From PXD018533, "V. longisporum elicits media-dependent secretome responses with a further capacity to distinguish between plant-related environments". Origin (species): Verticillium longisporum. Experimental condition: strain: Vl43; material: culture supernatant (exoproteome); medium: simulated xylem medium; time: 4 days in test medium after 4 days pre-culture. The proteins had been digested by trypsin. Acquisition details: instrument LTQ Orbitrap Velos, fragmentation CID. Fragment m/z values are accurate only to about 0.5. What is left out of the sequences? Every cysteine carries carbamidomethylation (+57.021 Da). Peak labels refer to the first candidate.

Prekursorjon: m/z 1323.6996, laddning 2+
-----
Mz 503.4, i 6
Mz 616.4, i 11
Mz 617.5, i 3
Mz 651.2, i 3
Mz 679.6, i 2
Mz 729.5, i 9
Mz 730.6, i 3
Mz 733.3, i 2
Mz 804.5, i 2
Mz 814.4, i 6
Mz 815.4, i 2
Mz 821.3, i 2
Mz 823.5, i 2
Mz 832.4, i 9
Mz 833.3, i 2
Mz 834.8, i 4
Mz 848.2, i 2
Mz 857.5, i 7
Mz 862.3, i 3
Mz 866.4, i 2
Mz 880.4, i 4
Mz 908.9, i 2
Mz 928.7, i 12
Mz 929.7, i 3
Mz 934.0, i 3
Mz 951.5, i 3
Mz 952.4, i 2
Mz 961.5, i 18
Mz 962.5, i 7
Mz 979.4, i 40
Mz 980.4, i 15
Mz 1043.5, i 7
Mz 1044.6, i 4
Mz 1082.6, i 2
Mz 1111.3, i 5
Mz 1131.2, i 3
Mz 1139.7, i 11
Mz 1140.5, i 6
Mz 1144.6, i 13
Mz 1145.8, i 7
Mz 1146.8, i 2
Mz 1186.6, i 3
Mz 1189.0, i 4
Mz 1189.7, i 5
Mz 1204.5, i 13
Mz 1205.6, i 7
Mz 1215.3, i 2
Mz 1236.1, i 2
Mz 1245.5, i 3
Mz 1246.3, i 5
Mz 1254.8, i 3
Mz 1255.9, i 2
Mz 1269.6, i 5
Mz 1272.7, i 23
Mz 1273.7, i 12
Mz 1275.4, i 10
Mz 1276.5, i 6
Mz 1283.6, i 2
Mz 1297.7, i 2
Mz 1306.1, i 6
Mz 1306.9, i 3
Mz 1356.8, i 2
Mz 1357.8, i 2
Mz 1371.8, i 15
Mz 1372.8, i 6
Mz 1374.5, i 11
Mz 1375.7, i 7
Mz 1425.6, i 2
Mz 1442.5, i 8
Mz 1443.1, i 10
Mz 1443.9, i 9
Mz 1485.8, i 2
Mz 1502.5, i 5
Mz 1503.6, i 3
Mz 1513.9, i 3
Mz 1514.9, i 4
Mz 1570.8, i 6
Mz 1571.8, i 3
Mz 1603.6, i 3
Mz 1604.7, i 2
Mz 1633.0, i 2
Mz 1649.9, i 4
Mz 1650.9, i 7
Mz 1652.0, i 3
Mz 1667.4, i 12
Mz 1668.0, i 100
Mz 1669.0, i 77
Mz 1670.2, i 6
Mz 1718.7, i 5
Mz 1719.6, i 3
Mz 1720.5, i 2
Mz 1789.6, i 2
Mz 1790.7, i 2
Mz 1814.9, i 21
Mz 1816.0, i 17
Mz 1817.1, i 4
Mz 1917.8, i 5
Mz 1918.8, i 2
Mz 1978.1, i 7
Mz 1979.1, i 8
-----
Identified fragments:
y4 503.4
y5 616.4
y6 729.5
y7 857.5
y8 928.7
y9 1043.5
y10 1144.6
y11 1272.7
y12 1371.8
y14 1513.9
y15 1570.8
y16 1668.0
y17 1814.9
y18 1978.1
y21^2+ 1111.3
y22^2+ 1139.7
b9 832.4
b10 979.4
b13 1204.5
b14 1275.4
b15 1374.5
b18 1718.7
b20 1917.8
y11-18 1254.8
y16-18 1649.9
y16-17 1650.9
b8-18 651.2
b9-18 814.4
b10-18 961.5
b13-18 1186.6
a10 951.5
y5 isotope 617.5
y6 isotope 730.6
b9-18 isotope 815.4
b9 isotope 833.3
y8 isotope 929.7
b10-18 isotope 962.5
b10 isotope 980.4
y9 isotope 1044.6
y10 isotope 1145.8
b13 isotope 1205.6
y11-18 isotope 1255.9
y11 isotope 1273.7
b14 isotope 1276.5
y12 isotope 1372.8
b15 isotope 1375.7
y15 isotope 1571.8
y16-17 isotope 1652.0
y16 isotope 1669.0
b18 isotope 1719.6
y17 isotope 1816.0
b20 isotope 1918.8
y18 isotope 1979.1
Interpretation: GVLVGGGEYFPGAAVQTDAQILNTIR
Match confidence: almost certain
Modified residues: none | Chemical formula: C118H188N32O37 | Calculated monoisotopic mass: 2645.3813 Da | Explained intensity: 79% | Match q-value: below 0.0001 | Order not fixed by the main ion series: G1-V4, G6-E8, N23-R26